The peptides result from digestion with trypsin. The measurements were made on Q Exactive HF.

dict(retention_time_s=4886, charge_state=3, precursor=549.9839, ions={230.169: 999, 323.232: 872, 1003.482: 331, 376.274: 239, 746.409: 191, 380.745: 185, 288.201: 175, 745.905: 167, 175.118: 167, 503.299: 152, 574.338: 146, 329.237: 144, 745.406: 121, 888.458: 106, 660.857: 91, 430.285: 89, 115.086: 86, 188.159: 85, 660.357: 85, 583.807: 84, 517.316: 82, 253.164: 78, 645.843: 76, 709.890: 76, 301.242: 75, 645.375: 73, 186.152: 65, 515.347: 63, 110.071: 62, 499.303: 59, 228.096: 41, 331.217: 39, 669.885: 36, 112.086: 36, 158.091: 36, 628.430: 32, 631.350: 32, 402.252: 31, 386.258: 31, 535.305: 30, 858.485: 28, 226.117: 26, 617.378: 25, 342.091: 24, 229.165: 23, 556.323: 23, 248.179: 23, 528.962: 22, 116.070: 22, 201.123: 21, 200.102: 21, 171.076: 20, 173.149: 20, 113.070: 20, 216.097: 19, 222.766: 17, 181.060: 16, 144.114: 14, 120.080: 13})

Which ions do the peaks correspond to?
376.274  y1 +K(tmt)
323.232  y3^2 +LR
380.745  y4^2 +D
660.357  y10^2
329.237  b1 +(tmt)-V
430.285  b2 +T
517.316  b3 +S
574.338  b4 +G
645.375  b5 +A
888.458  b7 +QD
1003.482  b8 +D
515.347  y2-17
628.430  y3-17
858.485  y5-17
499.303  b3-18
556.323  b4-18
301.242  a1
617.378  a5
200.102  internal-AQ
216.097  internal-SGA
112.086  immonium R-17
230.169  whole tag
660.857  y10^2 13C

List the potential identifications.
  (tmt)-VTSGAQDDLRK(tmt) | 0.99

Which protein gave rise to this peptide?
Mitochondrial inner membrane m-AAA protease component paraplegin (Spg7, Q3ULF4, Mus musculus), residues 643 to 653 (not unique: other genes encoding it, 1).

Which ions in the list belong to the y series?
y1, y3, y4 and y10.